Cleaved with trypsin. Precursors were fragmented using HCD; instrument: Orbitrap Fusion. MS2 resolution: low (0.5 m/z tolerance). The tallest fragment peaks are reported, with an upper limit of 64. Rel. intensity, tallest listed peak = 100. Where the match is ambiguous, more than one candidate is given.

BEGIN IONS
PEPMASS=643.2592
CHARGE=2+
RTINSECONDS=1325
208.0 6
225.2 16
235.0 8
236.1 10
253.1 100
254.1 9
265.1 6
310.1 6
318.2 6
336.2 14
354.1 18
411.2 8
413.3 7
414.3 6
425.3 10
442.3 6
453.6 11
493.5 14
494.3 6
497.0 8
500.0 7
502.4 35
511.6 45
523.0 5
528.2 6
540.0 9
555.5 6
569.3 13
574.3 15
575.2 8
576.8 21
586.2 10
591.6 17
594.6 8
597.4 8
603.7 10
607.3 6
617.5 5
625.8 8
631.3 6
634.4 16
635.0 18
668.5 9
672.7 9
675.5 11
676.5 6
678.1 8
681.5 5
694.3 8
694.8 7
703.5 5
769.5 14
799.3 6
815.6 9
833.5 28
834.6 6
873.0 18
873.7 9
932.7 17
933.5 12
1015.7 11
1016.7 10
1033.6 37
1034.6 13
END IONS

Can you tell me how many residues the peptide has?
Residues: 12.

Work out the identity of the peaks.
a2 (225.2), b2 (253.1), y2 (265.1), b3-H2O (336.2), b3 (354.1), a4 or b8²⁺ (425.3), b10-H2O²⁺ (502.4), b10²⁺ (511.6), y5 (574.3), y11²⁺ (586.2), prec-H2O²⁺ (634.4), y6 (675.5), y6+i (676.5), y8 (833.5), y8+i (834.6), y9 (932.7), y9+i (933.5), y10-H2O (1015.7), y10 (1033.6), y10+i (1034.6)

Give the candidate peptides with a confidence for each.
  DHTVSATHGDMD (firm, 99%)

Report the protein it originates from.
Eukaryotic initiation factor 4A-1 (EIF4A1, P41376), residues 302 to 313; number of other genes with the same peptide: 7.

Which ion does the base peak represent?
The ion at m/z 253.1 is b2, corresponding to the first 2 residues (DH), charge 1+.